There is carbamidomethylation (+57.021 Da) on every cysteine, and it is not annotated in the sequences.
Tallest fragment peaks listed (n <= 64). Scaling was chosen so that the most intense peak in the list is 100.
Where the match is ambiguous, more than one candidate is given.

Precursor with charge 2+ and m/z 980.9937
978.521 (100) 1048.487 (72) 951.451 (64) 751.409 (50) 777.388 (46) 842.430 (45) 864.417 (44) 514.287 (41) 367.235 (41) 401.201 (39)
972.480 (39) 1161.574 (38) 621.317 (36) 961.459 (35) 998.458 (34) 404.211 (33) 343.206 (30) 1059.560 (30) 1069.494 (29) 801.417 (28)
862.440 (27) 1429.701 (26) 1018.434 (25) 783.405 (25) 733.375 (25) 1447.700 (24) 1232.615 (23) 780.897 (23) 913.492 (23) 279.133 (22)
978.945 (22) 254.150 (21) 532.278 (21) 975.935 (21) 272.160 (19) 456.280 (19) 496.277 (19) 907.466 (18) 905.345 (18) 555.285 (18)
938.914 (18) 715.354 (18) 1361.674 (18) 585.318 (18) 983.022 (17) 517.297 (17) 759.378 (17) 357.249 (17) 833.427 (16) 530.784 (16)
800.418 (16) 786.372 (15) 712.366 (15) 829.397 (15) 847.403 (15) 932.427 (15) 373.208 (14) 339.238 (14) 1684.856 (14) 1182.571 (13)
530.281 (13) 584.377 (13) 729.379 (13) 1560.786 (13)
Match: TDALLSQALSNNSELEQK
Estimated confidence: confident
Calculated mass: 1959.9749 Da; Intensity explained: 37%; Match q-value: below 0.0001; Order taken from the database: T1-L4, S6-Q7, S13-E14, E16-K18
Marked peaks: {"internal ALS-H2O": 254.15, "internal ALS": 272.16, "a4": 373.21, "b4": 401.20, "y3": 404.21, "b5-H2O": 496.28, "b5": 514.29, "y4": 517.30, "y6-H2O": 715.35, "b7": 729.38, "y6": 733.38, "y14++": 780.90, "b8": 800.42, "y7-H2O": 829.40, "y7": 847.40, "b9": 913.49, "y8": 961.46, "prec-NH3++": 972.48, "y9": 1048.49, "y10": 1161.57, "y11": 1232.62, "y13-H2O": 1429.70, "y13": 1447.70, "y14": 1560.79}

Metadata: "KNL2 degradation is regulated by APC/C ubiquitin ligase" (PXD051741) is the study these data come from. The sample was taken from Arabidopsis thaliana. Experimental condition: extract: IgG bead affinity purification, in-gel tryptic digest. Proteolysis was carried out with trypsin. Acquisition was done on maXis.